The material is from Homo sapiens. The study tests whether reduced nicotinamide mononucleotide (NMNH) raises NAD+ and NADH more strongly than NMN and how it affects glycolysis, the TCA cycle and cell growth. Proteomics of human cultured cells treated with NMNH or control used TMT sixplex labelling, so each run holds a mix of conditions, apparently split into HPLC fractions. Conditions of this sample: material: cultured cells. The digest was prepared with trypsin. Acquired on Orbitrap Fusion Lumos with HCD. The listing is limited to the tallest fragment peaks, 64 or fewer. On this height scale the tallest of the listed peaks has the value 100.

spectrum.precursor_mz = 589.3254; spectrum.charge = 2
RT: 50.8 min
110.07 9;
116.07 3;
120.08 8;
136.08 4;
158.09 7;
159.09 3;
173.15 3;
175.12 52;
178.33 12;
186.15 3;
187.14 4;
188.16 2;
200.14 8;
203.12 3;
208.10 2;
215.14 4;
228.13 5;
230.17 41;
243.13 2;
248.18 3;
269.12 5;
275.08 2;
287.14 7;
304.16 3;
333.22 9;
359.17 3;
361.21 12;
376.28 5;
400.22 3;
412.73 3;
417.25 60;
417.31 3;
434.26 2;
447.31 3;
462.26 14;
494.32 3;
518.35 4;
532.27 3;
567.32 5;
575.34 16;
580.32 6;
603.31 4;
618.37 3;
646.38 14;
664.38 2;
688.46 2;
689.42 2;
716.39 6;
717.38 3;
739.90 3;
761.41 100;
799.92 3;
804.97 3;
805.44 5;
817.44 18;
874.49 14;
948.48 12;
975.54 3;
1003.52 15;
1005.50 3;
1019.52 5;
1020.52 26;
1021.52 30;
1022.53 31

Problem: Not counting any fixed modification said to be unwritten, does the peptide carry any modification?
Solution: Yes. The peptide carries the following: a TMT 6/10/11-plex tag on the N-terminus.

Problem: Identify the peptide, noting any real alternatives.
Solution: [+229.1629]-MTLADIER
Certainty: 99%

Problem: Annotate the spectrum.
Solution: 158.09 y1-NH3+ | 175.12 y1+ | 187.14 int TL-CO | 215.14 int TL | 230.17 intact tag | 243.13 int IE | 287.14 y2-NH3+ | 304.16 y2+ | 333.22 a1+ | 361.21 b1+ | 400.22 y3-NH3+ | 417.25 y3+ | 434.26 a2+ | 462.26 b2+ | 532.27 y4+ | 575.34 b3+ | 580.32 p-H2O++ | 603.31 y5+ | 646.38 b4+ | 716.39 y6+ | 761.41 b5+ | 817.44 y7+ | 874.49 b6+ | 975.54 a7+ | 1003.52 b7+

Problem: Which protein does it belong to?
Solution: Electrogenic aspartate/glutamate antiporter SLC25A13, mitochondrial (SLC25A13, Q9UJS0), residues 285 to 292.

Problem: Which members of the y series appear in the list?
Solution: y1, y2, y3, y4, y5, y6 and y7.

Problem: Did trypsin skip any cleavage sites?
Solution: No missed sites.